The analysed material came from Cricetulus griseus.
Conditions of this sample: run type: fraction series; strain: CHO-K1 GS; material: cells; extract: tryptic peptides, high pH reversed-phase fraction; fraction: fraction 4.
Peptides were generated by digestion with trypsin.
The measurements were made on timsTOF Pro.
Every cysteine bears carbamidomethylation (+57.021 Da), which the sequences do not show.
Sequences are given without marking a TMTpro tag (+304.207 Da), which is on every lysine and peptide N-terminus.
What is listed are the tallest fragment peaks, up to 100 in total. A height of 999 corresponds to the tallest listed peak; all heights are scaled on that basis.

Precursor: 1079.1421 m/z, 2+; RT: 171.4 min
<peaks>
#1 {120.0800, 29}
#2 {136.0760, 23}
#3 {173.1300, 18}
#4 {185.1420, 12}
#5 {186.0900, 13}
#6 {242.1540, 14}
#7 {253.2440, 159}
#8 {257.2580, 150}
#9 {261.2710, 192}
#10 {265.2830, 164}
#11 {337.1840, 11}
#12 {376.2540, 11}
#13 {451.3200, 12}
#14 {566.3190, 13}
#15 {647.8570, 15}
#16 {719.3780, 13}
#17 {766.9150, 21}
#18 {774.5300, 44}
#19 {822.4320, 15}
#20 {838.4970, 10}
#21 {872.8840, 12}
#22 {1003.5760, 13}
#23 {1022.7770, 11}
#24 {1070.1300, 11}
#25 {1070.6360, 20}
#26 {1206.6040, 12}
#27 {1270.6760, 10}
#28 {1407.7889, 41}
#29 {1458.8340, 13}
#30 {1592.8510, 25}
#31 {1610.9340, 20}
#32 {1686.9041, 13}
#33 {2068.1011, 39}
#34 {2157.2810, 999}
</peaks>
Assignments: 451.3200 is y1+; 774.5300 is y4+; 1270.6760 is b8+; 1070.1300 is precursor-H2O++; 1070.6360 is precursor-NH3++; 2157.2810 is precursor+; 120.0800 is F immonium
Candidates, best first:
  FQEFSDIVIPLIK [0.90]
Modified residues: only the fixed ones; Error: -2.1 ppm; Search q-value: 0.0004; Organism: Cricetulus griseus; Order taken from the database: F1-V8, P10-I12